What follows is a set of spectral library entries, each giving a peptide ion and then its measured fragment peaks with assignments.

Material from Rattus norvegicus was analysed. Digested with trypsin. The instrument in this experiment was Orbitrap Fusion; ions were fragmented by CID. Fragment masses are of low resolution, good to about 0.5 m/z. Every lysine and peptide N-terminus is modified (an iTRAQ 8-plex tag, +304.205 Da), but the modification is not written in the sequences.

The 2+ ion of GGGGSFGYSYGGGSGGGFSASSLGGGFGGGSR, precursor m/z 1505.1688
620.26	197	b5
637.35	207	y7
694.34	215	y8
739.45	283	a6
751.43	768	y9
752.41	348	y9 M+1
767.47	287	b6
824.38	289	b7
864.48	319	y10
865.48	202	y10 M+1
920.54	220	?
951.54	510	y11
952.48	191	y11 M+1
959.54	222	a8
960.43	201	?
987.45	929	b8
988.53	251	b8 M+1
1038.62	839	y12
1039.52	246	y12 M+1
1056.52	297	b9-H2O
1069.23	234	?
1074.55	290	b9
1109.51	365	y13
1110.66	253	y13 M+1
1196.59	629	y14
1197.67	276	y14 M+1
1209.64	218	a10
1210.57	197	?
1219.56	430	b10-H2O
1220.63	228	b10-H2O M+1
1237.56	486	b10
1238.59	235	b10 M+1
1294.64	420	b11
1351.75	308	b12
1395.30	301	?
1400.72	427	y16
1401.65	203	y16 M+1
1408.82	228	b13
1430.45	350	?
1457.68	328	y17
1458.67	236	y17 M+1
1479.30	303	?
1481.60	245	?
1487.11	493	?
1487.74	889	?
1488.15	192	?
1514.77	398	y18
1515.58	273	y18 M+1
1601.76	405	y19
1602.80	219	y19 M+1
1635.89	257	?
1636.87	339	?
1658.70	371	y20
1659.73	294	y20 M+1
1715.70	371	y21
1716.75	377	y21 M+1
1772.80	999	y22
1773.38	203	?
1773.89	646	?
1813.80	347	b18
1814.84	212	b18 M+1
1935.89	352	y23
1936.77	520	y23 M+1
1971.84	357	b20
Match confidence: 0.99

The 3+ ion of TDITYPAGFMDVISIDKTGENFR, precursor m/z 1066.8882
521.34	475	b2
578.40	378	y7++
723.38	236	y6
842.11	197	y12++
898.50	561	b5
899.58	219	?
902.53	199	?
942.02	202	?
951.49	348	?
952.47	292	?
962.59	477	?
963.50	259	?
963.86	225	?
986.78	214	?
990.24	241	?
995.28	202	?
1017.51	190	?
1021.42	216	?
1022.56	318	b16++
1023.17	206	?
1025.66	235	?
1030.71	288	?
1033.06	214	?
1039.11	305	?
1043.69	200	?
1044.15	186	?
1045.92	245	?
1046.70	204	?
1047.16	253	?
1047.68	247	?
1048.61	672	b7-H2O
1049.21	478	?
1049.58	597	?
1051.35	257	?
1052.14	269	?
1052.75	237	?
1054.01	309	?
1054.52	190	?
1055.04	202	?
1055.64	225	?
1072.43	760	?
1097.30	221	?
1151.14	438	y18++
1151.63	479	?
1152.15	485	?
1232.75	370	y19++
1233.23	251	?
1270.73	327	y8 or b9
1271.71	210	?
1283.24	304	y20++
1283.73	408	?
1284.24	255	?
1339.78	481	y21++
1340.20	622	?
1340.72	414	?
1438.84	210	?
1447.78	597	?
1448.27	737	?
1448.79	999	?
1491.30	549	?
1491.83	329	?
1520.80	187	?
1529.33	229	?
1529.81	208	?
Match confidence: 0.99

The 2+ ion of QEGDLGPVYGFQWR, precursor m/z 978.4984
433.35	18	b1
562.42	18	?
693.38	20	y5
734.38	87	b4
735.46	17	b4 M+1
814.44	20	?
847.55	29	b5
856.49	26	y6
863.53	19	?
874.55	26	?
885.40	999	?
885.83	992	?
886.29	343	?
886.81	29	?
887.35	15	?
890.96	21	?
895.55	16	?
898.36	18	?
898.71	30	?
899.15	59	?
899.56	23	?
904.41	21	b6
935.65	20	?
942.10	16	?
948.10	20	?
949.87	22	?
950.25	15	?
950.61	16	?
956.85	18	?
957.39	21	?
959.41	16	?
960.57	78	?
961.20	29	?
961.59	25	?
962.24	16	?
964.29	25	?
964.83	16	?
966.12	15	?
969.06	15	?
969.51	21	prec-H2O++
970.02	19	?
970.56	18	?
987.33	18	?
998.88	16	?
1052.59	25	y8
1053.65	21	y8 M+1
1100.76	16	?
1109.60	34	y9
1110.58	28	y9 M+1
1179.93	83	?
1180.29	115	?
1180.63	98	?
1180.98	47	?
1181.39	44	?
1222.70	98	y10
1223.70	58	y10 M+1
1263.70	20	b9
1394.74	24	y12
1395.77	22	y12 M+1
1424.82	29	?
1523.85	23	y13
1524.83	20	y13 M+1
1651.89	22	?
1652.92	21	?
Match confidence: 0.99